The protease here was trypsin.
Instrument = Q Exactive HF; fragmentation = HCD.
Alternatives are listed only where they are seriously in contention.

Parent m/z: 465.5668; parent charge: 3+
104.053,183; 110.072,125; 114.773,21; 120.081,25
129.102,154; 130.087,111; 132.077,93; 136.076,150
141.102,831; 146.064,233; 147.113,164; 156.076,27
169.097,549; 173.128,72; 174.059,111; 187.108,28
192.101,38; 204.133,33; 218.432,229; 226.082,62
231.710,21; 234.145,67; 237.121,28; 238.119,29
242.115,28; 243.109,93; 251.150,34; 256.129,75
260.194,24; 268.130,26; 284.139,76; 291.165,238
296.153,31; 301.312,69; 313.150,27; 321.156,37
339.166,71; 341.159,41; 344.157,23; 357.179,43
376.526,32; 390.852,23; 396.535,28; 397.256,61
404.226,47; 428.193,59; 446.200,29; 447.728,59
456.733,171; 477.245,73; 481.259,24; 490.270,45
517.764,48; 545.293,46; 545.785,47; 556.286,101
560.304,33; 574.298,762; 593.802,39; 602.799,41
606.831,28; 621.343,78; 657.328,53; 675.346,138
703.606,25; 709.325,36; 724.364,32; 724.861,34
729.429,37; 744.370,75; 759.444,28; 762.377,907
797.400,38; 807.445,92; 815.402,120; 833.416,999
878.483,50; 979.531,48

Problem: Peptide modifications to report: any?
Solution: Yes, specifically acetylation on the N-terminus.

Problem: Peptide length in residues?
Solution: Residues: 12.

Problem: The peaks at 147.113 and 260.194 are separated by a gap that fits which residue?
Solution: The gap equals 113.081 and corresponds to leucine or isoleucine (L/I), which has a residue mass of 113.084.

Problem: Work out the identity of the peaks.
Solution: immonium M (104.053), immonium H (110.072), y1-18 (129.102), y1-17 (130.087), a1 (146.064), y1 (147.113), b1 (174.059), y2 (260.194), y3 (397.256), y7^2 (404.226), y9-18^2 (481.259), y9^2 (490.270), y10-18^2 (545.293), y10-17^2 (545.785), y5 (621.343), y7 (807.445), y8 (878.483), y9 (979.531)

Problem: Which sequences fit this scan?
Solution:
1) [Acetyl]-MNQTASVSHHIK	0.99